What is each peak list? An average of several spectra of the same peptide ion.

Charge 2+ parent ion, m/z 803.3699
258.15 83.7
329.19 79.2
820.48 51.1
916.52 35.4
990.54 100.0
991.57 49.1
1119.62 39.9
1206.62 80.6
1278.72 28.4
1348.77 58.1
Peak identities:
y6 820.48
y8 990.54
y9 1119.62
y10 1206.62
y12 1348.77
b2 258.15
b3 329.19
y7-NH3 916.52
y8 13C 991.57
Shortlist:
  AWAASEGIQC[+57.0215]EDLR - strong
Modified residues: carbamidomethylation on C10
Formula: C67H104N20O24S
Intensity explained: 95%
Bond coverage: 6 of 13

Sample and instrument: The sample under study is from Zea mays. Fragmentation used: HCD. Fragment m/z values are accurate only to about 0.5.